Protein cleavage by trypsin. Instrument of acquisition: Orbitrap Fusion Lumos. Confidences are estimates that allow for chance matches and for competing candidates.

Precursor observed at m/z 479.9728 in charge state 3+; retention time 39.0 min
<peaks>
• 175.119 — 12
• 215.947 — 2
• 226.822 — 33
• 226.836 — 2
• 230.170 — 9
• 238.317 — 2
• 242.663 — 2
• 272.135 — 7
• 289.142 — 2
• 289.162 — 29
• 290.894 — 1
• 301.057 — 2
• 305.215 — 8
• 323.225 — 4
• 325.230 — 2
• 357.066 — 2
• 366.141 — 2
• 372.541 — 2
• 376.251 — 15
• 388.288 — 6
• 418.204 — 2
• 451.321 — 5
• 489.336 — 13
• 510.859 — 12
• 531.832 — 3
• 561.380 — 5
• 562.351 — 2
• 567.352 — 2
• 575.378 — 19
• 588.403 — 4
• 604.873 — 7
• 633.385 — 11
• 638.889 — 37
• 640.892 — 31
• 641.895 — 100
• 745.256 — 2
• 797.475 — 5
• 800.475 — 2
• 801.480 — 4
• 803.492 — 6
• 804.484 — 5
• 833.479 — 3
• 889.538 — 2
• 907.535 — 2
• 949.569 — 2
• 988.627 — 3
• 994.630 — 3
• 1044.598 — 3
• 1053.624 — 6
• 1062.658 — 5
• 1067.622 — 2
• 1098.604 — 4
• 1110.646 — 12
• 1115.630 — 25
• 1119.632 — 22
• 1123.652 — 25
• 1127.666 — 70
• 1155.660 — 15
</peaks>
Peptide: [TMTpro]-AIVK[TMTpro]ENR (0.99)
Modified residues: a TMTpro tag on the N-terminus and a TMTpro tag on K4
Mass error: +0.4 ppm
Share of listed intensity explained: 21%
Measured neutral mass: 1436.897 Da
Residues whose order the peaks leave open: none
Fragment ions: y1 at 175.119; y2 at 289.162; y3 at 418.204; y5 at 949.569; y6 at 1062.658; y6(2+) at 531.832; b1 at 376.251; b2 at 489.336; b3 at 588.403; b4(2+) at 510.859; b5(2+) at 575.378; y2-NH3 at 272.135; y4-NH3 at 833.479; intact tag at 305.215